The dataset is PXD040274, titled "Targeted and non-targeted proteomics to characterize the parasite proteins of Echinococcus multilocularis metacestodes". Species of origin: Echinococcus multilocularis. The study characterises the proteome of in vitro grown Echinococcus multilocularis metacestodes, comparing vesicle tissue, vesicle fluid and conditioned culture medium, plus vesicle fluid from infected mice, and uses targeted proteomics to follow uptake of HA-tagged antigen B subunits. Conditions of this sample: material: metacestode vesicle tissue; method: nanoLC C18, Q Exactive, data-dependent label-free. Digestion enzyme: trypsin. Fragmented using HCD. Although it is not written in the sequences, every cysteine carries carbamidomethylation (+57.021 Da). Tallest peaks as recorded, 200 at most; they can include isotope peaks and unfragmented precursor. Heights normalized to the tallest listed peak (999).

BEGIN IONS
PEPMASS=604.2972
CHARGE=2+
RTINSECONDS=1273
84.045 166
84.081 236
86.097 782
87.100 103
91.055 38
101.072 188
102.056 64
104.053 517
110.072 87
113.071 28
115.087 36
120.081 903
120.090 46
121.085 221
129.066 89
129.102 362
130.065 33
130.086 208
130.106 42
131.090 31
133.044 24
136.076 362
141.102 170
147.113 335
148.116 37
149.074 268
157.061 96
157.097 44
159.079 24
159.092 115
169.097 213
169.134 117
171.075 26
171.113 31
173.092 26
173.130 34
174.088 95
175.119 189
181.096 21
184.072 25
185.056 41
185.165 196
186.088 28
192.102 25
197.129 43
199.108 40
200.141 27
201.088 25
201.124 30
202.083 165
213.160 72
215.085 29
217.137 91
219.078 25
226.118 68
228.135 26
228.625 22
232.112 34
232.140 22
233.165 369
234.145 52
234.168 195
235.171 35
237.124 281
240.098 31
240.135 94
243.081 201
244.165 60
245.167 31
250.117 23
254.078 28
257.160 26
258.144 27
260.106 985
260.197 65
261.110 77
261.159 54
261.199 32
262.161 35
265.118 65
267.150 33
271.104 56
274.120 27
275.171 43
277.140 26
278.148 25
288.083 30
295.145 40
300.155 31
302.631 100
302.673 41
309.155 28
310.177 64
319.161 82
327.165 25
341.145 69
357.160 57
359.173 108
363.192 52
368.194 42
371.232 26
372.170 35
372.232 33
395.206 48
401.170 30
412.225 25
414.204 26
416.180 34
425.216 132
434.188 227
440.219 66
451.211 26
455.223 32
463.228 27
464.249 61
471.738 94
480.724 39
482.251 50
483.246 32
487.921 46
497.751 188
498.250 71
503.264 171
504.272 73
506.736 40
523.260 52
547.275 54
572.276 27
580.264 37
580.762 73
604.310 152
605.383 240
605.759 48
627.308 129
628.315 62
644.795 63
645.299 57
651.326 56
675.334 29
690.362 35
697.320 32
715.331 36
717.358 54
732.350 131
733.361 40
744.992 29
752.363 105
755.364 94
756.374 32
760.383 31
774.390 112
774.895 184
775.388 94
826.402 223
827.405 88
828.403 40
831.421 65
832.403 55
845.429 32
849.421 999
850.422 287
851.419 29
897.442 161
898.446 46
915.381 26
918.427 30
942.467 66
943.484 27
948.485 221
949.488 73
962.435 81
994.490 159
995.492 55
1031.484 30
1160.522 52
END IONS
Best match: MQVPTQQYGR 99%
Mods: none
Calculated mass: 1206.5815 Da
Matched intensity: 28%
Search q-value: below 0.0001
Species: Echinococcus multilocularis
Neutral mass: 1206.580 Da
Peak assignments: 849.421 is y7, 260.106 is b2, 104.053 is imm. M, 136.076 is imm. Y, 850.422 is y7 M+1, 948.485 is y8, 243.081 is b2-NH3, 175.119 is y1, 101.072 is imm. Q, 84.045 is imm. Q-NH3, 425.216 is y7++, 359.173 is b3, 752.363 is y6, 261.110 is b2 M+1, 949.488 is y8 M+1, 831.421 is y7-H2O, 651.326 is y5, 832.403 is y7-NH3, 523.260 is y4, 395.206 is y3, 232.112 is a2, 455.223 is PTQQ internal, 851.419 is y7 M+2, 309.155 is PTQ-H2O internal, 327.165 is PTQ internal, 232.140 is y2